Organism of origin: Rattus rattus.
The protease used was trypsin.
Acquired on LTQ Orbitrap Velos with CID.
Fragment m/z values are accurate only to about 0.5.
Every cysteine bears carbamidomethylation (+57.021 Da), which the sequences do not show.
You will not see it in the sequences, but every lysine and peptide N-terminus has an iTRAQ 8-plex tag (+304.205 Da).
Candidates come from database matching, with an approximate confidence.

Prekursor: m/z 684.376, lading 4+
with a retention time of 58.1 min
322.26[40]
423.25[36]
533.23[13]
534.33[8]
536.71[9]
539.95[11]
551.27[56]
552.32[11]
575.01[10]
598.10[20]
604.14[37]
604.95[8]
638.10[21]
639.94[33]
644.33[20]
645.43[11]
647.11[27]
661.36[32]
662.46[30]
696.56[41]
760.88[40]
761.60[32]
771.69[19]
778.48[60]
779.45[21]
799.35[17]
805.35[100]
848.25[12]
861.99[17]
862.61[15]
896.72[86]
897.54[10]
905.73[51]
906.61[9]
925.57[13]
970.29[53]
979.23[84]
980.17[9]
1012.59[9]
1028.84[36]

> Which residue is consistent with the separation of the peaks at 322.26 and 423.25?
The difference is 100.99, which corresponds to threonine (T), residue mass 101.05.

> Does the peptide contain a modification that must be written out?
No modification to report.

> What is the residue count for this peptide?
18 residues long.

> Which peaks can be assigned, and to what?
| m/z | ion |
|---|---|
| 322.26 | y(2) |
| 423.25 | y(3) |
| 551.27 | y(4) |
| 778.48 | y(6) |
| 925.57 | y(7) |
| 1012.59 | y(8) |
| 539.95 | b(4)++ |
| 639.94 | b(6)++ |
| 696.56 | b(7)++ |
| 760.88 | b(8)++ |
| 861.99 | b(10)++ |
| 905.73 | b(11)++ |
| 979.23 | b(12)++ |
| 1028.84 | b(13)++ |
| 533.23 | y(4)-H2O |
| 896.72 | b(11)-H2O++ |
| 970.29 | b(12)-H2O++ |
| 552.32 | y(4) M+1 |
| 779.45 | y(6) M+1 |

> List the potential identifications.
VKEIEAIESDSFVQQTFR
Confidence: near certain, 99%

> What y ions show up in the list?
y2, y3, y4, y6, y7 and y8.

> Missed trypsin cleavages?
Number missed: 1, directly after K2.

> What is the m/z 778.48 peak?
m/z: 778.48 | Ion: y(6) | Description: the last 6 residues (VQQTFR), charge 1+

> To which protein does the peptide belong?
Serine/Arginine-related protein 53 (Rsrc1, Q5PPJ2, Rattus norvegicus), residues 229 to 246; it is shared, with other genes numbering 1.